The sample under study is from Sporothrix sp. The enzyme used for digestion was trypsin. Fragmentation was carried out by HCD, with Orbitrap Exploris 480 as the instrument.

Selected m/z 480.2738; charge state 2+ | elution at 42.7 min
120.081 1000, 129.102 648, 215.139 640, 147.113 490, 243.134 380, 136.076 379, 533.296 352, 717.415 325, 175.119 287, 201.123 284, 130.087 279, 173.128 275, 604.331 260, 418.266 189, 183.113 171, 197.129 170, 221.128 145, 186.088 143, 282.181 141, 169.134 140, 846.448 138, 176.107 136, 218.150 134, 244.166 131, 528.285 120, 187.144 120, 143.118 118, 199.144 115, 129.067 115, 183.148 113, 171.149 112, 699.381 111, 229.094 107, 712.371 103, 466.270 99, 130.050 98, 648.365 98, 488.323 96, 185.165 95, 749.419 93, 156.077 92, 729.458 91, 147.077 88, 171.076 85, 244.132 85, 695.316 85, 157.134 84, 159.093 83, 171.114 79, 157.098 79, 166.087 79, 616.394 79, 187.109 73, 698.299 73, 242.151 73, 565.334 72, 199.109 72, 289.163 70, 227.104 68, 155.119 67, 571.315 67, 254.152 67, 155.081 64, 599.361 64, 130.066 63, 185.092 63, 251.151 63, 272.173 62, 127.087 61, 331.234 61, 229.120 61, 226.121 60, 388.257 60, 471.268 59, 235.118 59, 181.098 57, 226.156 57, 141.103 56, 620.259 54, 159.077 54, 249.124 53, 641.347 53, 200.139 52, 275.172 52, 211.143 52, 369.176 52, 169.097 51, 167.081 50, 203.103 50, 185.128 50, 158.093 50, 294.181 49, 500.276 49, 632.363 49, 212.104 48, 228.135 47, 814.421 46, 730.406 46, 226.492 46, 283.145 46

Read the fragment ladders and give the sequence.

The uncharged mass of the precursor at m/z 480.2738 (2+) is 958.533 Da.

In the y series, reading runs from the C-terminus and begins at water plus a proton (19.018):
y1 147.113: +128.095 = K
y2 218.150: +71.037 = A
y3 331.234: +113.084 = L/I
y4 418.266: +87.032 = S
y5 533.296: +115.030 = D
y6 604.331: +71.035 = A
y7 717.415: +113.084 = L/I
Going from the last y ion to the whole peptide (MH+): 242.13 = possibly E + L/I, or K + N (order not shown)

These steps get as far as (242.13 Da)LADSLAK, leaving the gaps open. Each L may be isoleucine.

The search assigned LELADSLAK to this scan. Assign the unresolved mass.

242.13 = LE (calculated 242.127)
Peptide mass: 958.534 Da (calculated).

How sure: 99%
Labelled peaks: 129.102 = y1-H2O, 130.087 = y1-NH3, 147.113 = y1, 200.139 = y2-H2O, 201.123 = y2-NH3, 215.139 = a2, 218.150 = y2, 243.134 = b2, 331.234 = y3, 418.266 = y4, 471.268 = parent-H2O++, 533.296 = y5, 604.331 = y6, 717.415 = y7